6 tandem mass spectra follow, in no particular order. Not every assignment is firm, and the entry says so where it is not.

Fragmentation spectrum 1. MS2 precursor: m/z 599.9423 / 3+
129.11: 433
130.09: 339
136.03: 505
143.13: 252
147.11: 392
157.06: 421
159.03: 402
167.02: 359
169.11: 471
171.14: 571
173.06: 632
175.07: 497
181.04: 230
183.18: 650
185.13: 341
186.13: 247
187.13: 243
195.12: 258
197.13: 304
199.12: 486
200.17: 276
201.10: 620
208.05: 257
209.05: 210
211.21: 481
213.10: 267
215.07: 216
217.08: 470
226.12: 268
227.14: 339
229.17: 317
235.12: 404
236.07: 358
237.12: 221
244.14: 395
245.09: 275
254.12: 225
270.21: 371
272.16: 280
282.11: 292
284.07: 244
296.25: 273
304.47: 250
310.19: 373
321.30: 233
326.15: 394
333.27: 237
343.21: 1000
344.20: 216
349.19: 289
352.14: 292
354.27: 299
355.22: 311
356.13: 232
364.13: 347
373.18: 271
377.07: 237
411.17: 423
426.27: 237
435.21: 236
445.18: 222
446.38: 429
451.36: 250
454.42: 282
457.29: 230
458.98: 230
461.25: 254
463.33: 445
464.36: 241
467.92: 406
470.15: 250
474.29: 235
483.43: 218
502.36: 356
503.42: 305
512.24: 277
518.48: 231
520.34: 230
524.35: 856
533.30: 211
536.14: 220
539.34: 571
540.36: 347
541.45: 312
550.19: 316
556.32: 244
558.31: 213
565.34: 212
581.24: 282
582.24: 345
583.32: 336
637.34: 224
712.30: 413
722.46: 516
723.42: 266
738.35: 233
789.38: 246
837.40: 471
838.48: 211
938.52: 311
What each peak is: y1 175.07 | b2-H2O 217.08 | b2 235.12 | y3 343.21 | b3 364.13 | y8 2+ 411.17 | a4 435.21 | b4-H2O 445.18 | b10 2+ 518.48 | y5 539.34 | b5-H2O 558.31 | b12-H3PO4 2+ 581.24
Sequence: SM[Oxidation]EVLSVTDGGS[Phospho]PVPAR
P(correct): 99%
PTMs: oxidation on M2 and phosphorylation on S12; Calculated monoisotopic mass: 1796.8016 Da; Share of listed intensity explained: 15%; Cleavages seen: 7 of 16; Protein's organism: Mus musculus

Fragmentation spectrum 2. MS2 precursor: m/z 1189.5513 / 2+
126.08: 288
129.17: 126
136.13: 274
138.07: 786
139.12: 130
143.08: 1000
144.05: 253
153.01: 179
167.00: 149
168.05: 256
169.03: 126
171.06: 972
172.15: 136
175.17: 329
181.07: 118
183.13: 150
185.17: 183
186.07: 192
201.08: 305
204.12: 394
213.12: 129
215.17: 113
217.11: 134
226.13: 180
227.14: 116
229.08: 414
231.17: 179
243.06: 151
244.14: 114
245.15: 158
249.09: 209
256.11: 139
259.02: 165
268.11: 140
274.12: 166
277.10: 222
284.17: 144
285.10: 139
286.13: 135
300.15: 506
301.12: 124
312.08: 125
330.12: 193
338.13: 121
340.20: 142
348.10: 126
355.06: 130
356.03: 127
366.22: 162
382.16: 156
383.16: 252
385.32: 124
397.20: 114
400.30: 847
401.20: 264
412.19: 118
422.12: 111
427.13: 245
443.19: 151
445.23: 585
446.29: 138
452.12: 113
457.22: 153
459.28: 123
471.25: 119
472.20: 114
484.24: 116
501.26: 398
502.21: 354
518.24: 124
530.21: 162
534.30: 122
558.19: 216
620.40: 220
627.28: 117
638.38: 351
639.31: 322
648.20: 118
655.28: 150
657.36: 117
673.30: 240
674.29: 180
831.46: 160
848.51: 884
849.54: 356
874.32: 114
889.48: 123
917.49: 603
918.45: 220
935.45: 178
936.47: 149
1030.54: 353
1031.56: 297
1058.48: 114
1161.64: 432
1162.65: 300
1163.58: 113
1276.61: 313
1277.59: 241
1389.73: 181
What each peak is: a2 143.08 | b2 171.06 | y1 175.17 | b3 300.15 | y3 400.30 | y3 13C 401.20 | y4-NH3 484.24 | y4 501.26 | y5-H2O 620.40 | y5 638.38 | b6-H2O 657.36 | y7-NH3 831.46 | y7 848.51 | y7 13C 849.54 | y8-H3PO4 917.49 | y8-H3PO4 13C 918.45 | y9-H3PO4 1030.54 | y10-H3PO4 1161.64 | y10-H3PO4 13C 1162.65 | y11-H3PO4 1276.61 | y11-H3PO4 13C 1277.59 | y12-H3PO4 1389.73
Sequence: GLEFPMTDLDMLS[Phospho]PIHTPQR
P(correct): 85%
Other contenders: GLEFPMT[Phospho]DLDMLSPIHTPQR 15%
Positional isomers that this scan does not fully resolve.
PTMs: phosphorylation on S13; Calculated monoisotopic mass: 2377.0848 Da; Share of listed intensity explained: 39%; Cleavages seen: 7 of 19; Protein's organism: Mus musculus

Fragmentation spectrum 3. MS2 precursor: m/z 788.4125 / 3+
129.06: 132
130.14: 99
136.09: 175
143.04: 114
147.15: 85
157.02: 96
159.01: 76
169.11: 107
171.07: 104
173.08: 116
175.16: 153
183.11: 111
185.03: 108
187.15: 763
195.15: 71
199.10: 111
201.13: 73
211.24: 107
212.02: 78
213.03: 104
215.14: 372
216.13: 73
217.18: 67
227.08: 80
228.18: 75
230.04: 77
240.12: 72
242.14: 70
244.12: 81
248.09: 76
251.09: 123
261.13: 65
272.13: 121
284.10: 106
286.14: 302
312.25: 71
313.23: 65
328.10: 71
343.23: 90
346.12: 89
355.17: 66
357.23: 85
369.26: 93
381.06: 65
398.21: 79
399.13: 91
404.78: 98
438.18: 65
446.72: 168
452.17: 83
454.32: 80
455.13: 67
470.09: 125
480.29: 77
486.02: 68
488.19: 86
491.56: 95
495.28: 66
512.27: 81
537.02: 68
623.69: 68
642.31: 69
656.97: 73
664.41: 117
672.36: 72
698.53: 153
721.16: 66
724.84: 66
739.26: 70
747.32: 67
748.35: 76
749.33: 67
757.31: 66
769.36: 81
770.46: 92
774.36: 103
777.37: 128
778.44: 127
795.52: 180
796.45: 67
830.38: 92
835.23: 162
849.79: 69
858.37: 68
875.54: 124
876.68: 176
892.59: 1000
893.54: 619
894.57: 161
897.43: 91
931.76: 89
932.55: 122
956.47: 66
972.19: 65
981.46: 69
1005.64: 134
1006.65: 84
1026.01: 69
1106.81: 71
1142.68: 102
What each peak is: none made
Sequence: no reliable match

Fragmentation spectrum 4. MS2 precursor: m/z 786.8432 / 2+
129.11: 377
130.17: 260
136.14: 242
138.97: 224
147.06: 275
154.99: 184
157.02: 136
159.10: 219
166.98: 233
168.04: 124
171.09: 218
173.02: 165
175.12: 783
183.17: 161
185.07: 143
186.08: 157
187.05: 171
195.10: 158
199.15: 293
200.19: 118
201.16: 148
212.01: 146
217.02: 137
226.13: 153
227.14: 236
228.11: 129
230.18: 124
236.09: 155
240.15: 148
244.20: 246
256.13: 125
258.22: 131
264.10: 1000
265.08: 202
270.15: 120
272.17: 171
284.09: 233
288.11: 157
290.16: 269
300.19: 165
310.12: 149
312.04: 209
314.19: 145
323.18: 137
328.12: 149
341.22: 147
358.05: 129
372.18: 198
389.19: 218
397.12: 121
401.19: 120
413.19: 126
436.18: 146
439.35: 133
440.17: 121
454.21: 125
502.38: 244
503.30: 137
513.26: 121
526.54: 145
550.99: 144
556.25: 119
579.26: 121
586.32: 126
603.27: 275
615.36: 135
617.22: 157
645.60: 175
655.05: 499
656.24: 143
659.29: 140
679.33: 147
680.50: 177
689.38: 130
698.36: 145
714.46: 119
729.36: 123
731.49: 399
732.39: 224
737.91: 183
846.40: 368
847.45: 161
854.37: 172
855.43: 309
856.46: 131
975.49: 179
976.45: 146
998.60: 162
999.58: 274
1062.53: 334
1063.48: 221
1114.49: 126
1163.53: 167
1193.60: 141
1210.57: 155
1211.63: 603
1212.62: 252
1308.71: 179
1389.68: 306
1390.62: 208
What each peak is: y1 175.12 | b2-H3PO4 183.17 | y2-H2O 272.17 | y2 290.16 | y3-NH3 372.18 | y3 389.19 | b4-H3PO4 413.19 | y4 502.38 | y5-NH3 586.32 | y5 603.27 | y6 731.49 | y6 13C 732.39 | p-H3PO4 2+ 737.91 | y7 846.40 | y7 13C 847.45 | y8 975.49 | y9 1062.53 | y9 13C 1063.48 | y10 1163.53
Sequence: IS[Phospho]ETSEDQTLVDR
P(correct): 70%
Other contenders: ISET[Phospho]SEDQTLVDR 25%
Positional isomers that this scan does not fully resolve.
Protein's organism: Mus musculus

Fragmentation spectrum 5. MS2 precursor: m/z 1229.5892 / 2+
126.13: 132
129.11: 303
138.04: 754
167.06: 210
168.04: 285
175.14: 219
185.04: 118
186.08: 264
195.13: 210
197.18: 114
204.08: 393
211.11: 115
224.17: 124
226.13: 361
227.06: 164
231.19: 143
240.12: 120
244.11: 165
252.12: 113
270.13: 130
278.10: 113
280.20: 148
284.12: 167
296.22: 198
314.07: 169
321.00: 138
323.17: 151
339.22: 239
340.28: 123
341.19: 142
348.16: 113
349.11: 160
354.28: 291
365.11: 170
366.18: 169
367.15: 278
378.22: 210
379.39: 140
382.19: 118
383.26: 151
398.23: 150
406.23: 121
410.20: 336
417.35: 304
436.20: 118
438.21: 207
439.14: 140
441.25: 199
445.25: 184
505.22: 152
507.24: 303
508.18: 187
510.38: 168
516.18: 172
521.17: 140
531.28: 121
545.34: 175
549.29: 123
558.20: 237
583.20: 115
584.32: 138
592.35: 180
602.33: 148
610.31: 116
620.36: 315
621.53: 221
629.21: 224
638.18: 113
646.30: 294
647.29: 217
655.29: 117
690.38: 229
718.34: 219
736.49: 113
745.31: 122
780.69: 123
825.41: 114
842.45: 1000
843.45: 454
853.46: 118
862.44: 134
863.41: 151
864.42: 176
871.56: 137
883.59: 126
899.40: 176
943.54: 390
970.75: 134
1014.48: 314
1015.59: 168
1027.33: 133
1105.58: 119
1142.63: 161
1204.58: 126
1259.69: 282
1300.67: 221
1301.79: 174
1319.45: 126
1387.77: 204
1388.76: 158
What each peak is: y1 175.14 | b2 211.11 | b3-H3PO4 280.20 | b3 378.22 | y4 417.35 | y5 545.34 | b6-H3PO4 549.29 | b5-H2O 558.20 | b7-H3PO4 620.36 | b6-H2O 629.21 | y6 646.30 | b6 647.29 | a7 690.38 | b7 718.34 | y7 745.31 | y8-NH3 825.41 | y8 842.45 | y8 13C 843.45 | y9 943.54 | y10 1014.48 | y10 13C 1015.59 | y11 1142.63 | y13 1300.67 | y13 13C 1301.79 | y14 1387.77 | y14 13C 1388.76
Sequence: LPS[Phospho]PTAAPQQSASQATPVTQGQGR
P(correct): 95%
PTMs: phosphorylation on S3; Calculated monoisotopic mass: 2457.1649 Da; Share of listed intensity explained: 33%; Cleavages seen: 15 of 23; Protein's organism: Mus musculus

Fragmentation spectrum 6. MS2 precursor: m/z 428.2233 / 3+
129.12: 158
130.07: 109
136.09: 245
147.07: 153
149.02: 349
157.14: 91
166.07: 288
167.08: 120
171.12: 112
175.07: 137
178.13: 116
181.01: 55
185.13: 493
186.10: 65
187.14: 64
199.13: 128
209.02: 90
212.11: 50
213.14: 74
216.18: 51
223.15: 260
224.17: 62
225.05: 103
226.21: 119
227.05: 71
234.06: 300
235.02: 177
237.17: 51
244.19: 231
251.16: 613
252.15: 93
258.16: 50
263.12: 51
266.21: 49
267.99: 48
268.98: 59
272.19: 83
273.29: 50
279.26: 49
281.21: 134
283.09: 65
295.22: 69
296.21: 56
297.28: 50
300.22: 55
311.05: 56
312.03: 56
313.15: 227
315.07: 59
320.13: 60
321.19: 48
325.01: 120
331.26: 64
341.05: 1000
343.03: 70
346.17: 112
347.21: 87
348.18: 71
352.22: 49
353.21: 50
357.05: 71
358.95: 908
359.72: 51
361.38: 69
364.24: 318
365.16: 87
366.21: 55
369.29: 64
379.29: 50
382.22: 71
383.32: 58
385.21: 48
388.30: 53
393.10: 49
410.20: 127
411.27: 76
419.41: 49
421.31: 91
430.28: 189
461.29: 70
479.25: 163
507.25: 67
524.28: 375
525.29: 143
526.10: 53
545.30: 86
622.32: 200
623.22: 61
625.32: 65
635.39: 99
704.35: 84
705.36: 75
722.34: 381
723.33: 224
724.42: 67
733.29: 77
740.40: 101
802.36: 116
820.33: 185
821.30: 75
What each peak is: y1-H2O 129.12 | y1 147.07 | a2 185.13 | b2 213.14 | y2-H2O 226.21 | y2 244.19 | y3-H3PO4 or y6-H3PO4 2+ 313.15 | b6 2+ 331.26 | y8-H3PO4 2+ 430.28 | y8 2+ 479.25 | y4-H2O 507.25 | y5-H3PO4 524.28 | y5 622.32 | y5 13C 623.22 | y6-H3PO4 625.32 | y7 820.33 | y7 13C 821.30
Sequence: VILHPTPNS[Phospho]PK
P(correct): 95%
PTMs: phosphorylation on S9; Calculated monoisotopic mass: 1281.6482 Da; Share of listed intensity explained: 22%; Cleavages seen: 6 of 10; Protein's organism: Mus musculus

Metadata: The sample originates from Mus musculus. MS used: Orbitrap Fusion Lumos. The fragment scans are low resolution (about ±0.5 m/z).